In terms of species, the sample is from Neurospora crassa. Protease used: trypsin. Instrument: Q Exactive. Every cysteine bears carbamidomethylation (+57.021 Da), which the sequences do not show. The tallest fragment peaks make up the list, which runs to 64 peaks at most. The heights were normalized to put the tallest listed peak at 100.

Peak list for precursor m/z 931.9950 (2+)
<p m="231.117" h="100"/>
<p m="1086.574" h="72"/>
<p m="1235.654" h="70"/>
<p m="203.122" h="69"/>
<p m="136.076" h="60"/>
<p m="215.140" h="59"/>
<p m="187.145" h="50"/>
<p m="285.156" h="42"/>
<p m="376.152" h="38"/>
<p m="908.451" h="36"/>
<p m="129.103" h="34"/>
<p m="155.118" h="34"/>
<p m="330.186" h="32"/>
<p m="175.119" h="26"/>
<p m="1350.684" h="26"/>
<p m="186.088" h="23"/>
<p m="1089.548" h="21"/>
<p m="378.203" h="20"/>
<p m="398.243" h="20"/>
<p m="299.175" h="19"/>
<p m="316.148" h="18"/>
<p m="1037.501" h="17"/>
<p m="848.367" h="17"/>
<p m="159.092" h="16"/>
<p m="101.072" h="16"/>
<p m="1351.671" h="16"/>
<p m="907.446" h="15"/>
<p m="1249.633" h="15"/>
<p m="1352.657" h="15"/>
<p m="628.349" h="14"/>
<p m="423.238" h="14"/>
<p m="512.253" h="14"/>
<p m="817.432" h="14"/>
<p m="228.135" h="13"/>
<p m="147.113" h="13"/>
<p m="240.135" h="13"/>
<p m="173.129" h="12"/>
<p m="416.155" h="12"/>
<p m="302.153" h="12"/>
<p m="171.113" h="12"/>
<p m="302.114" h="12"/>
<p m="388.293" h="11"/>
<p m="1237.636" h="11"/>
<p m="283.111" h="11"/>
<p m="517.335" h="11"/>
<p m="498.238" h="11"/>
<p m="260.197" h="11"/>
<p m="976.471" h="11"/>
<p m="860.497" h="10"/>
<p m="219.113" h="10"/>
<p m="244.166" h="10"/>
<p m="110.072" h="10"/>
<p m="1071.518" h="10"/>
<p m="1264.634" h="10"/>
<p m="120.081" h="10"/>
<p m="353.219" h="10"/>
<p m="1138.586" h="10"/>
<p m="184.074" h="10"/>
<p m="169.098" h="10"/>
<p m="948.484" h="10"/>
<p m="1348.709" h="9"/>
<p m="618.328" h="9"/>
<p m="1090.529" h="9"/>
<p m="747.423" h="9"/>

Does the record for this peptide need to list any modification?
No reportable modification.

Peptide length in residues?
It contains 16 residues.

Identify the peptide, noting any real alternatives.
VMVANLPYDLTEEKLK
Match confidence: high
Other possibilities: nothing close

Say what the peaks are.
mz,ion
129.10,y1-18
136.08,immonium Y
147.11,y1
203.12,a2
231.12,b2
260.20,y2
285.16,int VAN
302.15,int MVA
330.19,b3
376.15,int PYD
388.29,y3
398.24,int VANL
498.24,b5-17
517.34,y4
618.33,y10(2+)
628.35,b6
747.42,y6
860.50,y7
1138.59,y9
1235.65,y10

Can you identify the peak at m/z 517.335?
m/z 517.335 is labelled y4, which refers to the last 4 residues (EKLK), charge 1+.